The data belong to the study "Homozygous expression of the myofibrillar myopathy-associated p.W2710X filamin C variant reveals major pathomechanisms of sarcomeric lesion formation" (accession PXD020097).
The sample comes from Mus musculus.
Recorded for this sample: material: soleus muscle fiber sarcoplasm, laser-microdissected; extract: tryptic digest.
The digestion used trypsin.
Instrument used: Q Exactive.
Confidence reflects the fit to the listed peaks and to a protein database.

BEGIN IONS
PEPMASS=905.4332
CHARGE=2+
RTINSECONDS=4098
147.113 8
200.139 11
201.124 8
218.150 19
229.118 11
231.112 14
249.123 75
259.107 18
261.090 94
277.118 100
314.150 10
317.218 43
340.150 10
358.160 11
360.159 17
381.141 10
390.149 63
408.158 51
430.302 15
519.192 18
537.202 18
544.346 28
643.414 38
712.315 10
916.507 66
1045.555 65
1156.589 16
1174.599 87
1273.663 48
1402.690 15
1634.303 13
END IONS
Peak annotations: 147.113: y1 +K | 218.150: y2 +A | 317.218: y3 +V | 430.302: y4 +I | 544.346: y5 +N | 643.414: y6 +V | 916.507: y9 +GTD | 1045.555: y10 +E | 1174.599: y11 +E | 1273.663: y12 +V | 277.118: b2 +EF | 408.158: b3 +M | 537.202: b4 +E | 200.139: y2-H2O | 201.124: y2-NH3 | 1156.589: y11-H2O | 259.107: b2-H2O | 390.149: b3-H2O | 519.192: b4-H2O | 249.123: a2 | 229.118: EV internal | 261.090: ME internal | 340.150: EVE-H2O internal | 358.160: EVE internal | 360.159: MEV internal
Best match: EFMEVEEGTDVNIVAK (prob. 0.99)
PTMs: none
Calculated monoisotopic mass: 1808.8502 Da
Matched intensity: 93%
Backbone bonds with an ion: 12 of 15
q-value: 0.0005
Protein match: Titin (Ttn, A2ASS6)
Residues: 17913-17928
Measured neutral mass: 1808.852 Da
Order not shown by the fragments: E1-F2, G8-D10